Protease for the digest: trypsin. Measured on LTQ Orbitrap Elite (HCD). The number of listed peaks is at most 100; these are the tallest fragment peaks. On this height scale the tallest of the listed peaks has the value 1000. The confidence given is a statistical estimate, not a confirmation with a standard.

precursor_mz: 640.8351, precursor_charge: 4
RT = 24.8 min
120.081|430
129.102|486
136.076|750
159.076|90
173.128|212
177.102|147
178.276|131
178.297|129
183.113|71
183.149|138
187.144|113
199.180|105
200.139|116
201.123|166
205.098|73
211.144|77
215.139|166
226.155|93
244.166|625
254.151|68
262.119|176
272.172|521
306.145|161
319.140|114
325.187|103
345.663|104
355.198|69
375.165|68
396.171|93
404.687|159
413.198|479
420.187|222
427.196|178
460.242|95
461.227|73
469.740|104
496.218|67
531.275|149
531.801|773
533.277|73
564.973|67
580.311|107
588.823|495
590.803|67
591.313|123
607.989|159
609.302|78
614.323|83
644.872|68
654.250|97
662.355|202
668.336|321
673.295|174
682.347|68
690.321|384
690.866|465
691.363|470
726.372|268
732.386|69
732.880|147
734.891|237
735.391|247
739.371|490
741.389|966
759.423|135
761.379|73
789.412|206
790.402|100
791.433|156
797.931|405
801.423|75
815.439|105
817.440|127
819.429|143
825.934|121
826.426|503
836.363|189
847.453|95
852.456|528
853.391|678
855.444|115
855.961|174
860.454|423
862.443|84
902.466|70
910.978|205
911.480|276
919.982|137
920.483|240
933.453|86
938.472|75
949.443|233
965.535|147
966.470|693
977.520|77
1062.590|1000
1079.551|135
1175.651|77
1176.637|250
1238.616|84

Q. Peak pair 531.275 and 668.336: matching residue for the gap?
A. The difference is 137.061, which corresponds to histidine (H), residue mass 137.059.

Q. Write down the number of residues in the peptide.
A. 23 residues long.

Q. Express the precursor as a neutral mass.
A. M = (m/z − 1.00728) × 4 = 2559.311 Da.

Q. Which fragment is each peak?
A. 120.081 = immonium F, 129.102 = y1-H2O, 136.076 = immonium Y, 159.076 = internal TG, 177.102 = internal GF-CO, 183.113 = b2-NH3, 183.149 = internal PI-CO, 187.144 = internal IT-CO, 200.139 = b2, 205.098 = internal GF, 211.144 = internal PI, 215.139 = internal IT, 226.155 = y2-H2O, 244.166 = y2, 262.119 = internal FN, 306.145 = internal TGF, 319.140 = internal GFN, 325.187 = internal NPI, 345.663 = b6++, 355.198 = y3-H2O, 420.187 = internal TGFN, 427.196 = b7++, 460.242 = y4, 531.275 = y5, 531.801 = y10++, 580.311 = y11-NH3++, 588.823 = y11++, 590.803 = b10++, 662.355 = y12++, 668.336 = y6, 673.295 = b6-NH3, 682.347 = y13-NH3++, 690.321 = b6, 690.866 = y13++, 691.363 = y13++ isotope, 732.386 = y14-H2O++, 732.880 = y14-NH3++, 739.371 = y7, 741.389 = y14++, 789.412 = y15-NH3++, 797.931 = y15++, 836.363 = b7-NH3, 852.456 = y8, 853.391 = b7, 902.466 = b16-H2O++, 911.480 = b16++, 938.472 = a8, 949.443 = b8-NH3, 965.535 = y9, 966.470 = b8, 1062.590 = y10, 1079.551 = b9, 1176.637 = y11

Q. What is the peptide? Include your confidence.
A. AKFDNNYLITGFNPILAHASEPK (near certain)

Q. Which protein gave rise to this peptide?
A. Tudor domain-containing protein 6 (Tdrd6, P61407), residues 1807 to 1829.